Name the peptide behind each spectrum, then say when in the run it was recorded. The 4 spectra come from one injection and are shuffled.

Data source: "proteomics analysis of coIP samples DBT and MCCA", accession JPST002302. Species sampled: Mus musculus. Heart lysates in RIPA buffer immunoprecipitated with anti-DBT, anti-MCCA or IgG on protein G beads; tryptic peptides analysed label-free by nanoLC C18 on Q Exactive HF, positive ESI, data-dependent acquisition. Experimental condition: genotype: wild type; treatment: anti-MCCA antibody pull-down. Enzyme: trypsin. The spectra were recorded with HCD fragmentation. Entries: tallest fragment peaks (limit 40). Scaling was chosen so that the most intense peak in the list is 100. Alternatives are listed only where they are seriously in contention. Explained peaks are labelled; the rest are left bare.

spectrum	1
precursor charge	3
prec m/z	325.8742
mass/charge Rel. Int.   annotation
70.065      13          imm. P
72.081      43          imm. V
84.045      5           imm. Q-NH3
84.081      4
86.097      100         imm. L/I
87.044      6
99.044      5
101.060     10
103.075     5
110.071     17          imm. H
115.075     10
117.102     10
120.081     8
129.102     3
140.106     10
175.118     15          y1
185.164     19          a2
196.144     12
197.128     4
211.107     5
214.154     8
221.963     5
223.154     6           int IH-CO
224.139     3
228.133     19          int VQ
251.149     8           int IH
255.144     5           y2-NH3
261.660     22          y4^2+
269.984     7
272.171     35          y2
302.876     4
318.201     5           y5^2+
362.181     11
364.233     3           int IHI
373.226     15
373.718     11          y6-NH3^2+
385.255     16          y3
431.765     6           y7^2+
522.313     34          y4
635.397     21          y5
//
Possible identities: {"LVQIHIPR": "firm"}
tR = 18.0 min

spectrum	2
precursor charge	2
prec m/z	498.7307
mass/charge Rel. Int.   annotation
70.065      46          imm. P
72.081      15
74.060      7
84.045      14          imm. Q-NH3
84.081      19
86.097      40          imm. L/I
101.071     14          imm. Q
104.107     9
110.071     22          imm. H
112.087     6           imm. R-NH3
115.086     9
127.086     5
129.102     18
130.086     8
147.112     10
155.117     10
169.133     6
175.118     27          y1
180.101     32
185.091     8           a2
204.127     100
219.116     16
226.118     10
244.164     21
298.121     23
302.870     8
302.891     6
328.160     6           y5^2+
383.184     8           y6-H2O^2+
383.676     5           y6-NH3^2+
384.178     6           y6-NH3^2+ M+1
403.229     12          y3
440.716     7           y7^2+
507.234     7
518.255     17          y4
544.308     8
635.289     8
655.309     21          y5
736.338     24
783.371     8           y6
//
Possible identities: {"DPQHDLDR at M+1": "good", "LM[Oxidation]TQMNSR": "speculative"}
Another sequence also explains some of the peaks.
tR = 7.2 min

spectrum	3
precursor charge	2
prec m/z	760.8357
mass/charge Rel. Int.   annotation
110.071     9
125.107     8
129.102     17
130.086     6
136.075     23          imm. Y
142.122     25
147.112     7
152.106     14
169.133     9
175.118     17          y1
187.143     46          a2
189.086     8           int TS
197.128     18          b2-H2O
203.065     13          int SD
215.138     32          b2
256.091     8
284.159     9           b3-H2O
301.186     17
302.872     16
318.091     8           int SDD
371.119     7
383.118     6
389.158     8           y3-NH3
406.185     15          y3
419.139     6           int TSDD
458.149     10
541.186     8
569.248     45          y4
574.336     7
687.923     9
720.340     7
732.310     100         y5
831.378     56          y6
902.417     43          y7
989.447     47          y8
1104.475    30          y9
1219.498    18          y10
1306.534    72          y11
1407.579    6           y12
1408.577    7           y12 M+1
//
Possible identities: {"LTSDDSAVYYC[Carbamidomethyl]AR": "firm"}
tR = 15.9 min

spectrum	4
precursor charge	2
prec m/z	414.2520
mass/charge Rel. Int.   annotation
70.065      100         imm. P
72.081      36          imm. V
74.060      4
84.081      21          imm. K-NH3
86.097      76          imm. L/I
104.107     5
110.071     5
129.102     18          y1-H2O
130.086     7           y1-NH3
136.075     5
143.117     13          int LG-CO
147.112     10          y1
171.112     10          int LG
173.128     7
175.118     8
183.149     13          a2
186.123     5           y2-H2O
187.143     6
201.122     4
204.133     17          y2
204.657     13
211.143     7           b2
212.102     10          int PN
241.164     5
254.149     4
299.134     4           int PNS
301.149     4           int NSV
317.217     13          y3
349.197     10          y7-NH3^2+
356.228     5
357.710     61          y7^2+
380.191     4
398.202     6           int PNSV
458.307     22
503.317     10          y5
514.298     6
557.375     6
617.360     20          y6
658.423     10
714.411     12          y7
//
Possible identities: {"LPNSVLGK": "firm"}
tR = 13.3 min